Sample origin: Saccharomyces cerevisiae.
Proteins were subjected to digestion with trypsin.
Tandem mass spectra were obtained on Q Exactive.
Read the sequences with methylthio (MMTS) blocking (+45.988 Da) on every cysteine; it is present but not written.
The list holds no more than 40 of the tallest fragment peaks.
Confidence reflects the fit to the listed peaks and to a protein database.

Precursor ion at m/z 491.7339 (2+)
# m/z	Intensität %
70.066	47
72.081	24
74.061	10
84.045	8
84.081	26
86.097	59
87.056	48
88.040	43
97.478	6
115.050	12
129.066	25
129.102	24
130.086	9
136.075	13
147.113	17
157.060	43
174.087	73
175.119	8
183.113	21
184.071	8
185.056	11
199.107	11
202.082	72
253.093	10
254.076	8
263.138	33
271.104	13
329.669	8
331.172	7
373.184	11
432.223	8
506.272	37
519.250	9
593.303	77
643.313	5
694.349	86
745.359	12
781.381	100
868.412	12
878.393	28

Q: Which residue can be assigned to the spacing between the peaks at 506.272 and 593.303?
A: Gap: 87.031 | Match: serine (S) | Residue mass: 87.032

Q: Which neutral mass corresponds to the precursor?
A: Taking the proton mass 1.00728 off the m/z and then multiplying by 2 gives 981.453 Da.

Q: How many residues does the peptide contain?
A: The peptide is 9 residues long.

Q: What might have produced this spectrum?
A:
1) NSSTSSRPF - 99%

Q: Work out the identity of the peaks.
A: 263.138 = y2 | 506.272 = y4 | 593.303 = y5 | 694.349 = y6 | 781.381 = y7 | 868.412 = y8 | 202.082 = b2 | 184.071 = b2-H2O | 185.056 = b2-NH3 | 271.104 = b3-H2O | 87.056 = a1 | 174.087 = a2 | 331.172 = int SSR | 70.066 = immonium P | 74.061 = immonium T

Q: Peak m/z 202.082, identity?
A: The ion observed at m/z 202.082 is b2. It represents the first 2 residues (NS), charge 1+.

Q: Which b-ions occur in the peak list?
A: b2.